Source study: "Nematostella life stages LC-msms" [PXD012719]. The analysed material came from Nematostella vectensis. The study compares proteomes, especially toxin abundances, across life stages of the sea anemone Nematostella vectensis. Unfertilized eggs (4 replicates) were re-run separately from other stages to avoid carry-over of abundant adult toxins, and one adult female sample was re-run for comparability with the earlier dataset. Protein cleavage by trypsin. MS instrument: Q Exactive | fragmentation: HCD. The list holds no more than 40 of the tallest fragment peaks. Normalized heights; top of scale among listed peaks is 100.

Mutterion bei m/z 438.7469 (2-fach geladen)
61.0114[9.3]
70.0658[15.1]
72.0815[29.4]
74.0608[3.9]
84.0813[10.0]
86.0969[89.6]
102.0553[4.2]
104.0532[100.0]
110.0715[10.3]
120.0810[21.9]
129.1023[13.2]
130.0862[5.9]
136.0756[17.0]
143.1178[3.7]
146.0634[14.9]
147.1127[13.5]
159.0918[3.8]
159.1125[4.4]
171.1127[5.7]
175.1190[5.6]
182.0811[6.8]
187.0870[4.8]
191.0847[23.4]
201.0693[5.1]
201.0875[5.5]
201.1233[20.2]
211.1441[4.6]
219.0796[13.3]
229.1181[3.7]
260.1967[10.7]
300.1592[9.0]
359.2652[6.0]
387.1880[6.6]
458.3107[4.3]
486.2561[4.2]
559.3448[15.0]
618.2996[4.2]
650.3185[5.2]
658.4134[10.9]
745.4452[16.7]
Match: MSVAEVLK
Confidence: almost certain
Formula: C38H69N9O12S | Calculated mass: 875.4786 Da | Error: +0.7 ppm | Share of listed intensity explained: 73% | Cleavages seen: 6 of 7 | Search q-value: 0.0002 | Protein's organism: Nematostella vectensis | Order not shown by the fragments: A4-E5
Explained peaks:
61.0114[9.3] "unassigned"
70.0658[15.1] "unassigned"
72.0815[29.4] "immonium V"
74.0608[3.9] "unassigned"
84.0813[10.0] "immonium K-NH3"
86.0969[89.6] "immonium L/I"
102.0553[4.2] "immonium E"
104.0532[100.0] "immonium M"
110.0715[10.3] "unassigned"
120.0810[21.9] "unassigned"
129.1023[13.2] "y1-H2O+"
130.0862[5.9] "y1-NH3+"
136.0756[17.0] "unassigned"
143.1178[3.7] "internal-VA-CO"
146.0634[14.9] "unassigned"
147.1127[13.5] "y1+"
159.0918[3.8] "unassigned"
159.1125[4.4] "unassigned"
171.1127[5.7] "internal-VA"
175.1190[5.6] "unassigned"
182.0811[6.8] "unassigned"
187.0870[4.8] "unassigned"
191.0847[23.4] "a2+"
201.0693[5.1] "b2-H2O+"
201.0875[5.5] "internal-AE"
201.1233[20.2] "internal-EV-CO"
211.1441[4.6] "unassigned"
219.0796[13.3] "b2+"
229.1181[3.7] "internal-EV"
260.1967[10.7] "y2+"
300.1592[9.0] "unassigned"
359.2652[6.0] "y3+"
387.1880[6.6] "internal-SVAE"
458.3107[4.3] "unassigned"
486.2561[4.2] "unassigned"
559.3448[15.0] "y5+"
618.2996[4.2] "unassigned"
650.3185[5.2] "unassigned"
658.4134[10.9] "y6+"
745.4452[16.7] "y7+"